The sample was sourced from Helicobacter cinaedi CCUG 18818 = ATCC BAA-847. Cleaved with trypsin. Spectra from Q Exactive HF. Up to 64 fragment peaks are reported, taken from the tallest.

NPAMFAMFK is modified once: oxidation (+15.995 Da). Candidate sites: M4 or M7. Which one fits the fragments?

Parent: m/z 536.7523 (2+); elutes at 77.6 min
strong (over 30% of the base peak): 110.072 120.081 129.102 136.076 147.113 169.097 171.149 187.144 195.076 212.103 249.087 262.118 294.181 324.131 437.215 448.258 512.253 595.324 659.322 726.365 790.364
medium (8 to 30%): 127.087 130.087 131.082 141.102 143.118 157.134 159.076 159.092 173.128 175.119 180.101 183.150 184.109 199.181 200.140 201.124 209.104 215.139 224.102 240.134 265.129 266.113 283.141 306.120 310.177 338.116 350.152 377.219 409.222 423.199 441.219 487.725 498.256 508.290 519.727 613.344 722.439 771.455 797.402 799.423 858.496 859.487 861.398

The site is M7: NPAMFAM[Oxidation]FK. There is a fit between y3 at 441.219, y4 at 512.253 and y5 at 659.322 and M7, and none between y3 at 441.219, y4 at 512.253 and y5 at 659.322 and M4.

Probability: 0.99
Peaks accounted for: 120.081 F immonium; 129.102 y1-H2O; 130.087 y1-NH3; 147.113 y1; 184.109 a2; 195.076 b2-NH3; 212.103 b2; 265.129 b3-H2O; 266.113 b3-NH3; 283.141 b3; 294.181 y2; 350.152 int. AMF; 377.219 y3-CH4SO; 441.219 y3; 448.258 y4-CH4SO; 512.253 y4; 595.324 y5-CH4SO; 659.322 y5; 726.365 y6-CH4SO; 790.364 y6; 797.402 y7-CH4SO; 861.398 y7